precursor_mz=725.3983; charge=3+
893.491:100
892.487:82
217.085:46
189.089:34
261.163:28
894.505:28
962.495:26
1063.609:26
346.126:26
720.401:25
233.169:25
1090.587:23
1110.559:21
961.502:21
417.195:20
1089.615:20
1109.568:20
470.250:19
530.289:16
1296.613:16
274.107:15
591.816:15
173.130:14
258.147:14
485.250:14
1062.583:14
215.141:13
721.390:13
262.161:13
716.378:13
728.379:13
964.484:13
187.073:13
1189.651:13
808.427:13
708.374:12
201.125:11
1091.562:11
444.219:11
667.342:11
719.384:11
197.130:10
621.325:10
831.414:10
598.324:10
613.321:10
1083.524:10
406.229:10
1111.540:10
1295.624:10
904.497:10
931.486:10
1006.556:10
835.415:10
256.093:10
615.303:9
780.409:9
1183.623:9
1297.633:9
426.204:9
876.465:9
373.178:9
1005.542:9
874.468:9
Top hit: VTIHLEDLAPHLDPLAYEK, 90%
Mass error: +14.3 ppm; Cleavages seen: 5 of 18; Protein match: Nesprin-1 (SYNE1, Q8NF91)
Assignments: 720.40 (y(6)) | 1089.62 (b(10)) | 591.82 (y(10)²⁺) | 173.13 (a(2)) | 258.15 (y(2)-H2O) | 808.43 (b(7)) | 201.13 (b(2)) | 719.38 (precursor-H2O³⁺) | 931.49 (y(8)-NH3) | 1005.54 (b(18)-H2O²⁺)

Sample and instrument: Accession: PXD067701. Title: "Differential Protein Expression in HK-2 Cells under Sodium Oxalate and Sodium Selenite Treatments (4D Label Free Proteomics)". This sample is of Homo sapiens origin. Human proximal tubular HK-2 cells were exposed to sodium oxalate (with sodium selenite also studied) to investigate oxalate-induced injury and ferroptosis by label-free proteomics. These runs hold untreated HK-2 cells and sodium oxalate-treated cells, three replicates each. Protein digestion was performed with trypsin. Instrument: Q Exactive, HCD.